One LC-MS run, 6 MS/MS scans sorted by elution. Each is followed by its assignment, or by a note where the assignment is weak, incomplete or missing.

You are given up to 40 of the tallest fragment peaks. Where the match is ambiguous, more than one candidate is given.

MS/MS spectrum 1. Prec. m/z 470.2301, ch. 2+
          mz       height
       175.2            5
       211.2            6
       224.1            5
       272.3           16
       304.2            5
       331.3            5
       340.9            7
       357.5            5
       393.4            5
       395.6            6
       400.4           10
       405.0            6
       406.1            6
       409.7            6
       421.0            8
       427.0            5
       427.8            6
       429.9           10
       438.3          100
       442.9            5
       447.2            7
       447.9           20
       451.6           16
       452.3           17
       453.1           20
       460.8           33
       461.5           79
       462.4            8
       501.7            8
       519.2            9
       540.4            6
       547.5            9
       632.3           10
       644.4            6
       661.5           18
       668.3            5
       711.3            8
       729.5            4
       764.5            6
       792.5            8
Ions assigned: 175.2 = y(1), 272.3 = y(2), 400.4 = y(3), 547.5 = y(4), 661.5 = y(5), 331.3 = y(5)++, 792.5 = y(6), 393.4 = b(3), 540.4 = b(4), 644.4 = y(5)-NH3, 461.5 = precursor-H2O++
Proposed peptide: M(+15.99)MNFKPR
Match probability: 60%
Alternative assignments: MM(+15.99)NFKPR (confidence 35%)

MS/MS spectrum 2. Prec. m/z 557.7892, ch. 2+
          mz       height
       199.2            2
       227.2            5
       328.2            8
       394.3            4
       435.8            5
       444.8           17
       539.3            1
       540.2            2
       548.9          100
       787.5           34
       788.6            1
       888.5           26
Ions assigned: 787.5 = y(7), 394.3 = y(7)++, 888.5 = y(8), 444.8 = y(8)++, 227.2 = b(2), 328.2 = b(3), 435.8 = y(8)-H2O++, 199.2 = a(2), 548.9 = precursor-H2O++, 788.6 = y(7) 13C
Proposed peptide: ILTPEEDAAR
Match probability: 60%
Alternative assignments: n/a

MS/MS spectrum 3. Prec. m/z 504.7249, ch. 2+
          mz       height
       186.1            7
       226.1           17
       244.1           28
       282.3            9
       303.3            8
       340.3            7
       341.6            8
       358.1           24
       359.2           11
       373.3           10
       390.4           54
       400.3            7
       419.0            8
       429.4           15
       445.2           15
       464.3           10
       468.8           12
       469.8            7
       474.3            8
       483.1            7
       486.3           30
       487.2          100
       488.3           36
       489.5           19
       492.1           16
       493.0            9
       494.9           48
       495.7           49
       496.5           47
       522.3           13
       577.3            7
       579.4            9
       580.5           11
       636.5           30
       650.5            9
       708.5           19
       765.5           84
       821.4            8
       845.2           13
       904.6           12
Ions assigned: 522.3 = y(4), 636.5 = y(5), 765.5 = y(6), 244.1 = b(2), 373.3 = b(3), 487.2 = b(4), 226.1 = b(2)-H2O, 495.7 = precursor-H2O++, 488.3 = b(4) 13C
Proposed peptide: NEENPFMK
Match probability: 90%
Alternative assignments: n/a
Precursor error: -3.0 ppm
Bonds covered: 3 of 7

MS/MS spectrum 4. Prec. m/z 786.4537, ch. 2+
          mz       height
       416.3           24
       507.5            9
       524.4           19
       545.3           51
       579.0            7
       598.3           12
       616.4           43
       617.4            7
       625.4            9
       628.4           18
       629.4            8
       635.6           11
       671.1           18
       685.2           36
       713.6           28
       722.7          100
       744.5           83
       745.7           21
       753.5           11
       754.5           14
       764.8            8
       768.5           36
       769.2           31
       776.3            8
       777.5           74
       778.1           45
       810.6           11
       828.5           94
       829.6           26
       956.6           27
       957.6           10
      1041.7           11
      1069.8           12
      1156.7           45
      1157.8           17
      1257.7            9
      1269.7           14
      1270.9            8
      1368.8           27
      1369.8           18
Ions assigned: 416.3 = y(4), 828.5 = y(8), 956.6 = y(9), 1069.8 = y(10), 1257.7 = y(12), 722.7 = y(14)++, 616.4 = b(6), 744.5 = b(7), 1041.7 = b(10), 1156.7 = b(11), 579.0 = b(11)++, 1269.7 = b(12), 635.6 = b(12)++, 1368.8 = b(13), 810.6 = y(8)-H2O, 598.3 = b(6)-H2O, 685.2 = b(13)++ or y(13)-H2O++, 713.6 = b(14)++ or y(14)-H2O++, 777.5 = precursor-H2O++, 617.4 = b(6) 13C, 745.7 = b(7) 13C, 829.6 = y(8) 13C, 957.6 = y(9) 13C, 1157.8 = b(11) 13C, 1270.9 = b(12) 13C
Proposed peptide: KGESTLKPSIDLVGK
Match probability: 99%
Alternative assignments: n/a
Precursor error: -0.1 ppm
Bonds covered: 9 of 14
Organism: Bacteroides thetaiotaomicron

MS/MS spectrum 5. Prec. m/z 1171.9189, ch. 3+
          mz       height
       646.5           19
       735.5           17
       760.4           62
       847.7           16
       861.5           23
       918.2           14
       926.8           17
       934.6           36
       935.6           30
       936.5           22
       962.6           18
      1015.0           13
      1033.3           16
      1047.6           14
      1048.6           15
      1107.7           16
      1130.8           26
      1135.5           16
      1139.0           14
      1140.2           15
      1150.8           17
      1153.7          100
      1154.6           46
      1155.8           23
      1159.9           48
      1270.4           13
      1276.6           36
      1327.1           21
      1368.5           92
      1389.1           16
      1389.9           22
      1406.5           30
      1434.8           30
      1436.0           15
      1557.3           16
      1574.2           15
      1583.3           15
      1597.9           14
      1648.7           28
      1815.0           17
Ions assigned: 646.5 = y(6), 760.4 = y(7), 861.5 = y(8), 962.6 = y(9), 1047.6 = y(20)++, 1276.6 = b(23)++, 1327.1 = b(24)++, 1434.8 = b(26)++, 1583.3 = b(29)++, 1648.7 = b(30)++, 1597.9 = y(16)-H2O
Proposed peptide: FFIDTANLEQIQEAYDLGVLDGVTTNPSLMAK
Match probability: 60%
Alternative assignments: n/a

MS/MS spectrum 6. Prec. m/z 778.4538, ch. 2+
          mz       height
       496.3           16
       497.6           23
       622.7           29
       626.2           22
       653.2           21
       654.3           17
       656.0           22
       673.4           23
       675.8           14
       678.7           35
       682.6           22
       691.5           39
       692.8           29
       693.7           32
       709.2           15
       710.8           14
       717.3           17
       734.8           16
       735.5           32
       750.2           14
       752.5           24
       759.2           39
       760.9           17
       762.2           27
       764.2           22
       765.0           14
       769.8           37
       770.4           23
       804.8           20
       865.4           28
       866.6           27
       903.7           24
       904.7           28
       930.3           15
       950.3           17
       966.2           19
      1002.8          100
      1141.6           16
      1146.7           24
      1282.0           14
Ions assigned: 691.5 = y(6), 903.7 = y(8), 1002.8 = y(9), 752.5 = b(8), 673.4 = y(6)-H2O, 735.5 = b(8)-NH3, 769.8 = precursor-H2O++
Proposed peptide: VLNAGVVVLTENSLK
Match probability: 90%
Alternative assignments: n/a
Precursor error: -3.3 ppm
Bonds covered: 4 of 14
Organism: Bacteroides thetaiotaomicron

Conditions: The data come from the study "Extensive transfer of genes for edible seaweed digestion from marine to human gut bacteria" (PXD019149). organism=Bacteroides thetaiotaomicron. Experimental condition: strain: 3731. The protease here was trypsin. Acquired on LTQ Orbitrap Classic with CID. MS2 resolution: low (0.5 m/z tolerance).